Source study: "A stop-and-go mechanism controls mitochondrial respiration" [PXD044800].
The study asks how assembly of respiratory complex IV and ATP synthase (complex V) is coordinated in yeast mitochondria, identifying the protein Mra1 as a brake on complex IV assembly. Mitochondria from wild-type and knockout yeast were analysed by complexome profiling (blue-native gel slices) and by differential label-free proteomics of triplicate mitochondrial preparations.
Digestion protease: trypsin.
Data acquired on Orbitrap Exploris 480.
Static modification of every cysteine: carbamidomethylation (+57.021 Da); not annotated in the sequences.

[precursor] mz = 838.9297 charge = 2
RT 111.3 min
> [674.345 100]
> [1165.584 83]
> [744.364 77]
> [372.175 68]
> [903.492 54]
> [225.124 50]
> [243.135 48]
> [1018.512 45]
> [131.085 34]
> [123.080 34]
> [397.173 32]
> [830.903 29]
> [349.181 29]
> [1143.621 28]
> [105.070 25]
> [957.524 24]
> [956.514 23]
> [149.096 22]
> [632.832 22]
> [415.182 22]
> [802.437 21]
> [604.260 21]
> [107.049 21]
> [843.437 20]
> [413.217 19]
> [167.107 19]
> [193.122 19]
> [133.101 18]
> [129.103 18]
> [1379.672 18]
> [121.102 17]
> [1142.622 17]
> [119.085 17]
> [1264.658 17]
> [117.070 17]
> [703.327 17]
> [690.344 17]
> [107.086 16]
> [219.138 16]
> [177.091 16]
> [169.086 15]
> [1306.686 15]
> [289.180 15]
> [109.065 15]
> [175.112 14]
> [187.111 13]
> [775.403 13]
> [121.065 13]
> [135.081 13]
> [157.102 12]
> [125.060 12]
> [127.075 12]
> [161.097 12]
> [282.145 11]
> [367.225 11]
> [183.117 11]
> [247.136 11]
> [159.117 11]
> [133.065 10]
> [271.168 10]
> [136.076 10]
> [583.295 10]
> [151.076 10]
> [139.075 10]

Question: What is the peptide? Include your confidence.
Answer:
* [+42.0106]-SIEYSVIVPAYHEK, probability 99%

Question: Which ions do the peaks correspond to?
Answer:
- 413.217: y3
- 744.364: y6
- 843.437: y7
- 956.514: y8
- 1142.622: y10
- 243.135: b2
- 372.175: b3
- 1264.658: b11
- 129.103: y1-18
- 225.124: b2-18
- 604.260: b5-18
- 703.327: b6-18
- 136.076: imm. Y
- 957.524: y8 iso1

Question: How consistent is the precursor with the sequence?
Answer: The error is -0.5 ppm relative to the theoretical m/z of 838.9301.